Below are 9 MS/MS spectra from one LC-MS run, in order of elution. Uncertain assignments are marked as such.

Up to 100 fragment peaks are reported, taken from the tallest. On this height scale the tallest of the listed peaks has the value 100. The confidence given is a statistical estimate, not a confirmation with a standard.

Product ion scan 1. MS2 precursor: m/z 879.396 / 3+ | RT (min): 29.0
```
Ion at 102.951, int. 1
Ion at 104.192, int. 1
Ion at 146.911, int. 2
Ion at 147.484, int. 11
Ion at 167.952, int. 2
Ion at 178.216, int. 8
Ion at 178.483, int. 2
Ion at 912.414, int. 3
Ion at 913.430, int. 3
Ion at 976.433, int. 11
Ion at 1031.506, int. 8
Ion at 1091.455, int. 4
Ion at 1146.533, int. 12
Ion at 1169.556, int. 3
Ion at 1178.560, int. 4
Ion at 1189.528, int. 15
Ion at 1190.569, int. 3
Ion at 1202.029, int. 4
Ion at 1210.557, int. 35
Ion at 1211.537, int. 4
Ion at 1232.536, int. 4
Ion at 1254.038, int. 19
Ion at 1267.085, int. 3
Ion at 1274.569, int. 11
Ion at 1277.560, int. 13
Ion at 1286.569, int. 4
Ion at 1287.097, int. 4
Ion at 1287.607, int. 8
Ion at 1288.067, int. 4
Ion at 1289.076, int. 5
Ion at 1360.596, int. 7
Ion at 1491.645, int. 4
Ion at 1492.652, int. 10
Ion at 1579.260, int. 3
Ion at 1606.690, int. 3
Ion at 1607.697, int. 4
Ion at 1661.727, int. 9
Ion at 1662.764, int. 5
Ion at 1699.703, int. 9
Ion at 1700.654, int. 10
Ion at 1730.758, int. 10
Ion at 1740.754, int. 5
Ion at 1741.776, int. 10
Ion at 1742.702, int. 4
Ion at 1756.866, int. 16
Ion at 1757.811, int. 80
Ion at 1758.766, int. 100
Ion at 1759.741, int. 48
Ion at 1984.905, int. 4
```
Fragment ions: {"c9": 1031.506, "c10": 1146.533, "z11": 1189.528, "c24^2+": 1254.038, "z24^2+": 1267.085, "z15": 1491.645, "z15+H": 1492.652, "z16": 1606.690, "z16+H": 1607.697, "c16": 1662.764}
Peptide call: SEPPPETLYDSGASVDSSGHTVM[Oxidation]EK - 90%
PTMs: oxidation on M23; Calculated mass: 2635.1596 Da

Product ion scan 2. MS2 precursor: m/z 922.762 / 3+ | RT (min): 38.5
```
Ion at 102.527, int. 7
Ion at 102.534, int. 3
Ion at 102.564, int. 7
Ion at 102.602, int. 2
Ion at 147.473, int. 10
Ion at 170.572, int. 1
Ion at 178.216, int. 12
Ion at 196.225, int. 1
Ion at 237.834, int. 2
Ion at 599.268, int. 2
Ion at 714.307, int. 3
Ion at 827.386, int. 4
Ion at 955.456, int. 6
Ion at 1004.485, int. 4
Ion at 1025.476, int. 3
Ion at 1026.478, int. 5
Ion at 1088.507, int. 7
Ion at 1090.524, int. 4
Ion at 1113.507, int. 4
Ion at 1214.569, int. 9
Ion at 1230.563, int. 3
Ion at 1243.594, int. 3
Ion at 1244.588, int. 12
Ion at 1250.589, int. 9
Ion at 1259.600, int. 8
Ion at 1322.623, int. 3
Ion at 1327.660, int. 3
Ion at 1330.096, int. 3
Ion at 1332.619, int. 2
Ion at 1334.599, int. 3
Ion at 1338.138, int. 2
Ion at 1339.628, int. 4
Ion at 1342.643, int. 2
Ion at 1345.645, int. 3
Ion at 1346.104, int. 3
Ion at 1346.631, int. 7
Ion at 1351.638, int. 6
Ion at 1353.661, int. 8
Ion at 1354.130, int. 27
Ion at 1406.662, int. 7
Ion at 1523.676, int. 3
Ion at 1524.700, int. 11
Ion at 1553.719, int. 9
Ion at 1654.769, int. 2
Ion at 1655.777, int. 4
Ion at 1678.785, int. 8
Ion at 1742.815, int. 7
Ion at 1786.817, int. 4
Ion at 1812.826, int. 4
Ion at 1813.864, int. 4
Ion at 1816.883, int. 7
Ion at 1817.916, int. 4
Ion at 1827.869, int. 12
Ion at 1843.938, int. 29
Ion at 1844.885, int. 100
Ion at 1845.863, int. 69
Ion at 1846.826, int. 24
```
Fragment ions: {"c5": 599.268, "c6": 714.307, "c7": 827.386, "c8": 955.456, "y9": 1004.485, "c9-H": 1025.476, "c9": 1026.478, "z10+H": 1090.524, "c10": 1113.507, "c11": 1214.569, "z12": 1243.594, "z12+H": 1244.588, "y12": 1259.600, "c13": 1524.700, "z14": 1553.719, "z15": 1654.769, "z15+H": 1655.777, "c15": 1678.785, "z16+H": 1742.815, "z17": 1812.826}
Peptide call: HESLDDLQASTYFGPTPVM[Oxidation]GTQEAR - 90%
PTMs: oxidation on M19; Calculated mass: 2765.2603 Da

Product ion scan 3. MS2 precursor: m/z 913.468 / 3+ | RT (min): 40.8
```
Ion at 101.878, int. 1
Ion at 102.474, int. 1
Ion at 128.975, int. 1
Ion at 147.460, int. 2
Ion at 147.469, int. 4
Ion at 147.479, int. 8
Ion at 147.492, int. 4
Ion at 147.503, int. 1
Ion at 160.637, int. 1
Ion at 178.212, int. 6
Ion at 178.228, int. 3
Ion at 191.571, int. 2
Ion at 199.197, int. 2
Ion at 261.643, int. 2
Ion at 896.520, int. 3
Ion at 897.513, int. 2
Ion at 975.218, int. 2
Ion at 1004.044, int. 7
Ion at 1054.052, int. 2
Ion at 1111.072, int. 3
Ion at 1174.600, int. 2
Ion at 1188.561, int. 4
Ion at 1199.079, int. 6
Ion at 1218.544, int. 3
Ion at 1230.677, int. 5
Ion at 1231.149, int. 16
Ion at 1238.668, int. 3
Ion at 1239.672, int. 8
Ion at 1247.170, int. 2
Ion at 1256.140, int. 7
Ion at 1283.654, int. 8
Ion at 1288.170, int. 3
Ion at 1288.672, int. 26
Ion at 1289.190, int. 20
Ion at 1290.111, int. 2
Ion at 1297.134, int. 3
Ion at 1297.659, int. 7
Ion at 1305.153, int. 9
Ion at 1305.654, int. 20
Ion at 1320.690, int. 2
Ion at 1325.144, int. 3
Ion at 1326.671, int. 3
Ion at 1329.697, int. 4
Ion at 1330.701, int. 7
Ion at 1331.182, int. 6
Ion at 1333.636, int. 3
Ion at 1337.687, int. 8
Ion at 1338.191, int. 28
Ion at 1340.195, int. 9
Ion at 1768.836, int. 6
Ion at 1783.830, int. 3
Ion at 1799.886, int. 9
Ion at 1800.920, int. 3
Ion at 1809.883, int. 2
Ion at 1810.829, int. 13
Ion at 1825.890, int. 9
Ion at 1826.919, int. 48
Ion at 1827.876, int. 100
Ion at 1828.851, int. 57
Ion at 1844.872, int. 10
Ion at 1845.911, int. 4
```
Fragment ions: {"z8+H": 896.520, "c10": 1188.561, "c21^2+": 1199.079, "z22^2+": 1230.677, "z23^2+": 1288.170, "c23^2+": 1305.153, "c23^2+ M+1": 1305.654, "c16": 1844.872}
Peptide call: M[Oxidation]DIQLDPARDDLPLM[Oxidation]ANTSHILVK - 90%
PTMs: oxidation on M1 and oxidation on M15; Calculated mass: 2737.3779 Da

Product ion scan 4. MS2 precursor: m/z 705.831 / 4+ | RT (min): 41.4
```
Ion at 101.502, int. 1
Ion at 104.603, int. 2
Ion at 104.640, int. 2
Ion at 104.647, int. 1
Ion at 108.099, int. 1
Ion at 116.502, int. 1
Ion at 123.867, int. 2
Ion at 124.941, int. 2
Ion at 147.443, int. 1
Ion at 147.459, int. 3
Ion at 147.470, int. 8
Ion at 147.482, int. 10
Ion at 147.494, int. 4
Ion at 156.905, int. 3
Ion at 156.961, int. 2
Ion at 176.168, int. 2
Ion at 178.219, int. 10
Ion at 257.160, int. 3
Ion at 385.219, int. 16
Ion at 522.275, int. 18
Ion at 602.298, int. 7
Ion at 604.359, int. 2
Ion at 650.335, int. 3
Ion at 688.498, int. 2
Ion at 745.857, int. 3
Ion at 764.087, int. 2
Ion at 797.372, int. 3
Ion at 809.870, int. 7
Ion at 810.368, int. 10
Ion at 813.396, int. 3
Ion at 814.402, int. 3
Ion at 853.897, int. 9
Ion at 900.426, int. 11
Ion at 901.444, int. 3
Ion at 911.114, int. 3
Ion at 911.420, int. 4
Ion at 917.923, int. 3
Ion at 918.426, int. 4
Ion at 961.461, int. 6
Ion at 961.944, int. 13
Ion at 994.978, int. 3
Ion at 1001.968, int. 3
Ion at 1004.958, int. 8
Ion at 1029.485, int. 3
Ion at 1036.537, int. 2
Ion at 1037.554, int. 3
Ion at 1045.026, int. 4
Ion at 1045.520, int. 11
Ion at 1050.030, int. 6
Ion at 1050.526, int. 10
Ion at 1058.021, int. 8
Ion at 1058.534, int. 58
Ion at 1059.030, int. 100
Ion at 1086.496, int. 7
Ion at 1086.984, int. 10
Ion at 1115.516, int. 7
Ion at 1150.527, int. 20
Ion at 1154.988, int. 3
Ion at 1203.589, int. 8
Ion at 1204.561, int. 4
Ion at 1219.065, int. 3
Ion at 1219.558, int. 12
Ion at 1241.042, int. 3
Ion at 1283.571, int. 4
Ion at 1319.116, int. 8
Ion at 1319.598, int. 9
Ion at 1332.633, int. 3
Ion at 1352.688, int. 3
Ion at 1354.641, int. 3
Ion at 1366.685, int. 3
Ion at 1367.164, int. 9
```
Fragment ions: {"c3": 257.160, "c4": 385.219, "c5": 522.275, "z10^2+": 602.298, "c6": 650.335, "c14^2+": 809.870, "c14^2+ M+1": 810.368, "c7": 813.396, "z14^2+": 853.897, "c8": 900.426, "z15^2+": 917.923, "z15^2+ M+1": 918.426, "z16^2+": 961.461, "z17^2+": 1004.958, "z18^2+": 1086.496, "c10": 1115.516, "z19^2+": 1150.527, "c19^2+": 1154.988, "z10": 1203.589, "z20^2+": 1219.065, "z11": 1332.633}
Peptide call: APAQHQYSSQNLM[Oxidation]EM[Oxidation]VHC[Carbamidomethyl]FVALAR - 90%
PTMs: oxidation on M13, oxidation on M15 and carbamidomethylation on C18; Calculated mass: 2819.2942 Da

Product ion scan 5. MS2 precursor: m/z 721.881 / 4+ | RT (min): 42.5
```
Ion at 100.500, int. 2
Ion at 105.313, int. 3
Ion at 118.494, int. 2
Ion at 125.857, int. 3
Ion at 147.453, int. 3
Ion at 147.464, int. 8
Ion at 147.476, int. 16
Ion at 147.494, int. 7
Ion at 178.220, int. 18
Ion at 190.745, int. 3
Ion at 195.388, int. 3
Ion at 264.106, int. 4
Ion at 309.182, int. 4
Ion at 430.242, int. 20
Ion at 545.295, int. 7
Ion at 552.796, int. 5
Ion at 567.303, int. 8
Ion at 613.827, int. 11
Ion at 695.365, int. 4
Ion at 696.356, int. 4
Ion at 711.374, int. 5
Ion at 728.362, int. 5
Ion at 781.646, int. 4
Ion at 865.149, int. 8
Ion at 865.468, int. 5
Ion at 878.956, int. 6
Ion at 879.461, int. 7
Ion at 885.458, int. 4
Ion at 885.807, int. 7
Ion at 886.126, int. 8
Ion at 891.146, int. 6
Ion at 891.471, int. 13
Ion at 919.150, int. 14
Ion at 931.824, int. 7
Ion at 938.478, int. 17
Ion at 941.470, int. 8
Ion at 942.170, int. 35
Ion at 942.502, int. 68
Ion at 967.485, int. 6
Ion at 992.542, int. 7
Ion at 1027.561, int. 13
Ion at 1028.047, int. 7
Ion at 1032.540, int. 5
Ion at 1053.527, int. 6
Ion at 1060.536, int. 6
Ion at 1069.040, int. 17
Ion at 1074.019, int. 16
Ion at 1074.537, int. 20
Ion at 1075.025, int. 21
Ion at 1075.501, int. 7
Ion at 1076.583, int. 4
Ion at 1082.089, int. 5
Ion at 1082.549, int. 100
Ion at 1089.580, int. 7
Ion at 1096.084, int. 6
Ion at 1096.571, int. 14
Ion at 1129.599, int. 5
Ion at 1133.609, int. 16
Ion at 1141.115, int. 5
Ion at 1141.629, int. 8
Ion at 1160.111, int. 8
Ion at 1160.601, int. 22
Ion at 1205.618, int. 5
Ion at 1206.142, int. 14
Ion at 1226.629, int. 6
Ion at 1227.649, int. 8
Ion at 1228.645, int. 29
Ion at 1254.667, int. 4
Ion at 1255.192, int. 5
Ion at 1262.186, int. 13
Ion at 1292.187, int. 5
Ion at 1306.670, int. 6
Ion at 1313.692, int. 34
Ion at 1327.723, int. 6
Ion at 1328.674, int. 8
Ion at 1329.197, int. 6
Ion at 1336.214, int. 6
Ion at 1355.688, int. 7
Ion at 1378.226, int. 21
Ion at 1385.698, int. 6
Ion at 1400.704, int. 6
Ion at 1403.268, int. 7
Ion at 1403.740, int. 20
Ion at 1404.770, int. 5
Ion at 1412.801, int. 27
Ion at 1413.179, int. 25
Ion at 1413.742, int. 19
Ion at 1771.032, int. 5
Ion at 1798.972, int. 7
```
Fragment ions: {"z4": 430.242, "z5": 567.303, "z6": 695.365, "z12^2+": 728.362, "z15^2+": 878.956, "z15^2+ M+1": 879.461, "z23^3+": 885.458, "c24^3+": 919.150, "z18^2+": 1027.561, "z9+H": 1089.580, "c19^2+": 1096.084, "z20^2+": 1141.115, "c20^2+": 1160.111, "z21^2+": 1205.618, "c21^2+": 1228.645, "z22^2+": 1262.186, "c23^2+": 1313.692, "c24^2+": 1378.226}
Peptide call: DVMLENLALLTSLDVH[Oxidation]HQKQHLGEK - 45% / DVMLENLALLTSLDVHH[Oxidation]QKQHLGEK - 40% / DVM[Oxidation]LENLALLTSLDVHHQKQHLGEK - 15%
The peaks do not settle the modification site.

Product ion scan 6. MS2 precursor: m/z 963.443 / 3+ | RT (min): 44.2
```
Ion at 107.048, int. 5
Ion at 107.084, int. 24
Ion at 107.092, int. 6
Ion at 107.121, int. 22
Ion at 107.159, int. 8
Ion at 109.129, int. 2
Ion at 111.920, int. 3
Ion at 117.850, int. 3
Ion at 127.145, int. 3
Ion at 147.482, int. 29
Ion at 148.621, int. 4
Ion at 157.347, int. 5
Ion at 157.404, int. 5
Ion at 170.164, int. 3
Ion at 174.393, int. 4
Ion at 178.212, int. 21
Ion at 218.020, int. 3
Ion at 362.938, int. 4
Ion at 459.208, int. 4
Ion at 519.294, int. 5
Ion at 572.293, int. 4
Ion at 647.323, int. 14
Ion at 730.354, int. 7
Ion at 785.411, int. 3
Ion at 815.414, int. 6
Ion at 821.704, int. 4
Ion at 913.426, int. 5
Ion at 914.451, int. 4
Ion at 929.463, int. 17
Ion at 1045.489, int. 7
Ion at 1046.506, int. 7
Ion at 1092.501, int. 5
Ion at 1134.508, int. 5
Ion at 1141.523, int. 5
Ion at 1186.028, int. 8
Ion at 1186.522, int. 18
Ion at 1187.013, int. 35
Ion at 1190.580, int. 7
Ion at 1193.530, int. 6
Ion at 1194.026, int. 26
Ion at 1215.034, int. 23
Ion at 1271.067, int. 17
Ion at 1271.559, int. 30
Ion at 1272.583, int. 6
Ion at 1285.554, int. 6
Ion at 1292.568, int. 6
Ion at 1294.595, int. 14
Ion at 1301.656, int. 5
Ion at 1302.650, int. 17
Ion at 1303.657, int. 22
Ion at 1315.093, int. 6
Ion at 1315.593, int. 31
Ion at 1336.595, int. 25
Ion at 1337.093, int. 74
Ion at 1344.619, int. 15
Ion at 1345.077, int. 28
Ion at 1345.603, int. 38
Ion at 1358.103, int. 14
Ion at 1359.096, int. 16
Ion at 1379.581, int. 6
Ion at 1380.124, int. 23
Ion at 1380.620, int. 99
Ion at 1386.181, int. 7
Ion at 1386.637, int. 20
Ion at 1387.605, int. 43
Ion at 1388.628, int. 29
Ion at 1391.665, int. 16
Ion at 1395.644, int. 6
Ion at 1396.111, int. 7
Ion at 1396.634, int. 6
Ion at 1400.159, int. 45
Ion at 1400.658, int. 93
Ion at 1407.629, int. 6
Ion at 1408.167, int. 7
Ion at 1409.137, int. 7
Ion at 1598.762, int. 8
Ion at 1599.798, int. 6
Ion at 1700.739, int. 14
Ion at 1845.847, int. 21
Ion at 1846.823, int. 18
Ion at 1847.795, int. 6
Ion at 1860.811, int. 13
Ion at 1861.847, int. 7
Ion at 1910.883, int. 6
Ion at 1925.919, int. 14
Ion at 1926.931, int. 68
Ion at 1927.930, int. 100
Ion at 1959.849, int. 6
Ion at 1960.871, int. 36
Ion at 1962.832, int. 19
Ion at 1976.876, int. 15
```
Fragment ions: {"c5": 519.294, "y5": 647.323, "y7": 815.414, "z8": 913.426, "z8+H": 914.451, "c8-H": 929.463, "c9": 1045.489, "z20^2+": 1186.028, "z20^2+ M+1": 1186.522, "z20^2+ M+2": 1187.013, "c11": 1292.568, "y11": 1302.650, "y11 M+1": 1303.657, "c23^2+": 1315.593, "z23^2+": 1336.595, "z23^2+ M+1": 1337.093, "c12": 1379.581, "c24^2+": 1380.124, "z14+H": 1598.762, "c15": 1700.739, "z17": 1959.849, "z17+H": 1960.871, "c17": 1976.876}
Peptide call: VTFPGYFTDSC[Carbamidomethyl]SSHPLYNPAELEEK - 90%
PTMs: carbamidomethylation on C11; Calculated mass: 2887.3011 Da

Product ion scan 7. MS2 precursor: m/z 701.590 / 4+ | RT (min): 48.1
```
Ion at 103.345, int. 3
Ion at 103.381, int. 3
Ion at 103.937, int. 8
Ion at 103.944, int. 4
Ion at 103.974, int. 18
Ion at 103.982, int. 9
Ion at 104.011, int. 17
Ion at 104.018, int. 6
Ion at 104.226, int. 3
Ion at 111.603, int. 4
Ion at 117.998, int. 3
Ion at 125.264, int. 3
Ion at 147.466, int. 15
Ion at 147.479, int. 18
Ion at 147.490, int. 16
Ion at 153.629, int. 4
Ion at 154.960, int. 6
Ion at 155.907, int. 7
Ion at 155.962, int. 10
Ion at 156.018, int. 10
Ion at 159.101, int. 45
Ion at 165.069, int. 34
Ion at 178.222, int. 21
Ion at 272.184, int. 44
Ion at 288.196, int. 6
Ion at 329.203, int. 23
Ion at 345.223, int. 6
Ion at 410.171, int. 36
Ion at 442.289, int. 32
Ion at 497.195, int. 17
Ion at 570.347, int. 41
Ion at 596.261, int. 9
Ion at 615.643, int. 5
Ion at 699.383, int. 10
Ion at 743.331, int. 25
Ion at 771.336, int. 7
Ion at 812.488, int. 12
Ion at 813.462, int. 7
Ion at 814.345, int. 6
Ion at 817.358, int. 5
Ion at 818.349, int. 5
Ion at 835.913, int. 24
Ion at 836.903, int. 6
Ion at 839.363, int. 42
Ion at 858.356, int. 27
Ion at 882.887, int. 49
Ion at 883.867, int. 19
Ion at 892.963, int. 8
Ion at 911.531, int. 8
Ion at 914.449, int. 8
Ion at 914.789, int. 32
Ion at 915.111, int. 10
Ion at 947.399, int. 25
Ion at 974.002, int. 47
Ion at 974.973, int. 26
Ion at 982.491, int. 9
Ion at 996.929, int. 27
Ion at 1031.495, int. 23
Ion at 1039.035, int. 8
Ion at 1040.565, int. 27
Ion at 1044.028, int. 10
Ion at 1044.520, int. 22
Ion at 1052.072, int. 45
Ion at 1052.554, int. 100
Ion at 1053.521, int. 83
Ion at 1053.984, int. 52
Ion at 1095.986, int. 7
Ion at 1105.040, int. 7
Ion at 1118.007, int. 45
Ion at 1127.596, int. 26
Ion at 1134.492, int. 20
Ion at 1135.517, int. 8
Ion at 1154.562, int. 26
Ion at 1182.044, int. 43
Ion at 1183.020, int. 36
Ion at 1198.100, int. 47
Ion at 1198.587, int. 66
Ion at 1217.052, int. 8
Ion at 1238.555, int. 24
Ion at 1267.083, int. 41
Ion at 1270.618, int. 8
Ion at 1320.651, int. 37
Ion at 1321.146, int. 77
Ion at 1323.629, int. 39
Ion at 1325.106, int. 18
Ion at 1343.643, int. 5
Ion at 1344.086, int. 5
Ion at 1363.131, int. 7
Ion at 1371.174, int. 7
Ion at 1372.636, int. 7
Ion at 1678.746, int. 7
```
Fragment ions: {"z1": 159.101, "c1": 165.069, "z2": 272.184, "z3": 329.203, "y3": 345.223, "c4": 410.171, "z4": 442.289, "c5": 497.195, "z5": 570.347, "c6": 596.261, "z6": 699.383, "c7": 743.331, "z7": 812.488, "z15^2+": 835.913, "c15^2+": 839.363, "c8": 858.356, "c16^2+": 882.887, "z8": 911.531, "c17^2+": 947.399, "z17^2+": 974.002, "c18^2+": 996.929, "z18^2+": 1031.495, "z9": 1040.565, "z19^2+": 1105.040, "c20^2+": 1118.007, "z10": 1127.596, "c10": 1134.492, "z20^2+": 1154.562, "c21^2+": 1182.044, "z21^2+": 1198.100, "c22^2+": 1238.555, "c23^2+": 1267.083, "z24^2+": 1320.651, "z24^2+ M+1": 1321.146, "c24^2+": 1323.629}
Peptide call: M[Oxidation]TGSSVFDYIHPGDHSEVLEQLGLR - 99%
PTMs: oxidation on M1; Calculated mass: 2802.3283 Da

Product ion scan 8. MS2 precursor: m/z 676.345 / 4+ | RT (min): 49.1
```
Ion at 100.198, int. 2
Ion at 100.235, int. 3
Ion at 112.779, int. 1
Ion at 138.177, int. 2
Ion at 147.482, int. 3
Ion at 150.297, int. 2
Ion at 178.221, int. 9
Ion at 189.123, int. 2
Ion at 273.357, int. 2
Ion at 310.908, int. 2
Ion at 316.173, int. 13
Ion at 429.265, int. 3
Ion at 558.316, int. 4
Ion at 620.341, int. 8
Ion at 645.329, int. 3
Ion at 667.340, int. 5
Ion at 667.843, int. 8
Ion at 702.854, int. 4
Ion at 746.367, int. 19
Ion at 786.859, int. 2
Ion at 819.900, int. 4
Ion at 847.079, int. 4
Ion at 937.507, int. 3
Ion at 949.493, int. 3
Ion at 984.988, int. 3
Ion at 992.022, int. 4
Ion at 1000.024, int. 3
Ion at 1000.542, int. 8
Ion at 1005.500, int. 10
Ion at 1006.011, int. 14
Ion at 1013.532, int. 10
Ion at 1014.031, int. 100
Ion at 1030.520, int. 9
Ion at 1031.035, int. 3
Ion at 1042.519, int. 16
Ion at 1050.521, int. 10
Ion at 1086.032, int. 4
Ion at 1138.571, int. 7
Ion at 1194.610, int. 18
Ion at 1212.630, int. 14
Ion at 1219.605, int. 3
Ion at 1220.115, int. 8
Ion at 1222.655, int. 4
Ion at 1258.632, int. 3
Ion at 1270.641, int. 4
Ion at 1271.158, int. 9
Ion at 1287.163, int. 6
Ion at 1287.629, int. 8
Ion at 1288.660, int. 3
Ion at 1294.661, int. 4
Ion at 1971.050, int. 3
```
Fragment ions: {"z2+H": 189.123, "z3": 316.173, "z4": 429.265, "c6": 620.341, "z6": 645.329, "z12^2+": 667.340, "z13^2+": 702.854, "z14^2+": 746.367, "z15^2+": 819.900, "z24^3+": 847.079, "c9": 937.507, "z19^2+": 1042.519, "z20^2+": 1086.032, "c22^2+": 1194.610, "c11": 1212.630, "z23^2+": 1219.605, "z23^2+ M+1": 1220.115, "c23^2+": 1258.632, "c24^2+": 1287.163}
Peptide call: FTAPVSGIFQFSASLHVDHSELQGK - 99%
PTMs: none; Calculated mass: 2701.3500 Da

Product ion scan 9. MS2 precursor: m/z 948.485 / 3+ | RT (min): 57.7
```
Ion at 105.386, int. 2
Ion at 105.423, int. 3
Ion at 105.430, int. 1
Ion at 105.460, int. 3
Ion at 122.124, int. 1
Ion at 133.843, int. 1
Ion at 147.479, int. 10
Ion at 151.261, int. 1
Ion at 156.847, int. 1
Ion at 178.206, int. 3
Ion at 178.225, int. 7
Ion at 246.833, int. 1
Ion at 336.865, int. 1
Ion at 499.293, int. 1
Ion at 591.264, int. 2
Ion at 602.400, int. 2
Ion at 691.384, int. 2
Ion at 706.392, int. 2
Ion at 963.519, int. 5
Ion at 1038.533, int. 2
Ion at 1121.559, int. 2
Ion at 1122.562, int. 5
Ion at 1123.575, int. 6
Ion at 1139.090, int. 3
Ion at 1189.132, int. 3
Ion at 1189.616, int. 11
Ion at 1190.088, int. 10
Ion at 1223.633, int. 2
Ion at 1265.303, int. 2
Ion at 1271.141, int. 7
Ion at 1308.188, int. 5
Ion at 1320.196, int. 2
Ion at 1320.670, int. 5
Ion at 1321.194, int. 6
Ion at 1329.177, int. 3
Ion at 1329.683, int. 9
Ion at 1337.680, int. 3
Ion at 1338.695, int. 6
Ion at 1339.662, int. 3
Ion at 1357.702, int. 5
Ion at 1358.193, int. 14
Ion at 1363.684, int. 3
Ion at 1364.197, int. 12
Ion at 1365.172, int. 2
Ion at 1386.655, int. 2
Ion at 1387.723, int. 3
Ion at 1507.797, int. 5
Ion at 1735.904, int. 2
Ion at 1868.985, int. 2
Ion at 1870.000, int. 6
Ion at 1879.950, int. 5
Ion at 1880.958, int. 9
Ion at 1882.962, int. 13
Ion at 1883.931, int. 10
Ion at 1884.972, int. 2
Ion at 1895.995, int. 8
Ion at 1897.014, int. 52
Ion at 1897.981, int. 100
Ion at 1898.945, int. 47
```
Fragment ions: {"z6+H": 691.384, "y6": 706.392, "c9": 963.519, "z10": 1122.562, "z21^2+": 1189.132, "z11": 1223.633, "z23^2+": 1320.196, "c23^2+": 1329.177, "z12": 1337.680, "c24^2+": 1357.702, "c24^2+ M+1": 1358.193, "z24^2+": 1363.684, "c13": 1507.797, "z15+H": 1735.904, "z16+H": 1882.962, "y16": 1897.981}
Peptide call: TSVYTSPLPFIFHNTTPSFNQLFGK - 90%
PTMs: none; Calculated mass: 2842.4330 Da

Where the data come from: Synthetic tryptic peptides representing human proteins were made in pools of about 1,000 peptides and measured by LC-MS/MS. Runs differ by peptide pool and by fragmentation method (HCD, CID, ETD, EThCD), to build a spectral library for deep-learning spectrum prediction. Sample details: run type: standard; material: synthetic tryptic peptide pool. Precursors were fragmented using ETD; instrument: Orbitrap Fusion ETD. Source: synthetic peptides.